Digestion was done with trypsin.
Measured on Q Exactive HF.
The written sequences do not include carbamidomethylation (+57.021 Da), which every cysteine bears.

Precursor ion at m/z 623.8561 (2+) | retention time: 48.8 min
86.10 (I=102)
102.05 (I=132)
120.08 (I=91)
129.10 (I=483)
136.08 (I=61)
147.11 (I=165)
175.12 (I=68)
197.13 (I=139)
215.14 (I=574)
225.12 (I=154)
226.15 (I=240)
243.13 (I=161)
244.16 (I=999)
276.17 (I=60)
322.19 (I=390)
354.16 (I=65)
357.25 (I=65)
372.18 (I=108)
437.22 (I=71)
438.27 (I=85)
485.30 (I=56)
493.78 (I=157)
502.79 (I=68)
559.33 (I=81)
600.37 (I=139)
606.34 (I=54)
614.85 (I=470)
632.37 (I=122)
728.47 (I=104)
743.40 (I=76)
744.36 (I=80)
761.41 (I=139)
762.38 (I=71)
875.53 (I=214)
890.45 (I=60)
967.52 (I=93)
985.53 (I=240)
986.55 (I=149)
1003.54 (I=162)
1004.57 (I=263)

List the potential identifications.
EIEFKDKLPK
Estimated confidence: 0.99

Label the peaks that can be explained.
244.16 is y2, 215.14 is a2, 129.10 is y1-H2O, 614.85 is p-H2O++, 1004.57 is y8, 985.53 is b8-H2O, 226.15 is y2-H2O, 875.53 is y7, 147.11 is y1, 1003.54 is b8, 243.13 is b2, 493.78 is y8-H2O++, 225.12 is b2-H2O, 600.37 is y5, 102.05 is a1, 372.18 is b3, 728.47 is y6, 86.10 is imm L/I, 120.08 is imm F, 438.27 is y7++, 559.33 is y9++, 744.36 is b6-H2O, 437.22 is b7-NH3++, 502.79 is y8++, 357.25 is y3, 354.16 is b3-H2O, 890.45 is b7, 276.17 is int(FK)

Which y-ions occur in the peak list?
y1, y2, y3, y5, y6, y7, y8 and y9.

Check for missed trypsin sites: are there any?
Total missed: 2 (after K5 and K7).

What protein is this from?
acetate--CoA ligase (BATR1942_12650, A0ABM5M020), residues 535 to 544.

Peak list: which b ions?
b2, b3, b7 and b8.